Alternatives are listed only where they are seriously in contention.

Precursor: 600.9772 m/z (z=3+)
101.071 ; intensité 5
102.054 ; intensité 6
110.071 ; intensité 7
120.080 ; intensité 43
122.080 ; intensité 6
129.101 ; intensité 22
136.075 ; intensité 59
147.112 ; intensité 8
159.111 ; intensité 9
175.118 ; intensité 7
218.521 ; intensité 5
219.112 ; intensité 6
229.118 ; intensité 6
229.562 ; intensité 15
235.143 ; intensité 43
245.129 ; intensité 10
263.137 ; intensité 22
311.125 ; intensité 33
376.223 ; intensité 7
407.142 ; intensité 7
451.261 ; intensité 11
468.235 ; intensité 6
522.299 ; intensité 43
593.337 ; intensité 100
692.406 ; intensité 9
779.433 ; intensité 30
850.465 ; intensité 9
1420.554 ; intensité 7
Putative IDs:
1) YVLMVEDTASVAALYR | almost certain, 99%
Mods: none
Chemical formula: C81H129N19O25S
Organism: Vibrio cholerae
Neutral mass: 1799.910 Da
Residues whose order the peaks leave open: Y1-V2, M4-T8, L14-Y15
Marked peaks: 102.054 [imm E], 136.075 [imm Y], 175.118 [y(1)], 229.118 [int(VE)], 235.143 [a(2)], 245.129 [b(2)-H2O], 263.137 [b(2)], 376.223 [b(3)], 451.261 [y(3)], 522.299 [y(4)], 593.337 [y(5)], 692.406 [y(6)], 779.433 [y(7)], 850.465 [y(8)]

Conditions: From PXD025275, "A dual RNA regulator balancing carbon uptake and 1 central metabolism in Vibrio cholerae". organism=Vibrio cholerae O1 biovar El Tor str. N16961. Conditions of this sample: material: cell lysate immunoprecipitate; genotype: wild type with empty vector control; treatment: anti-FLAG pull-down; medium: LB; time: mid-log phase. Proteins were subjected to digestion with trypsin. MS/MS on Q Exactive Plus, fragmentation by HCD.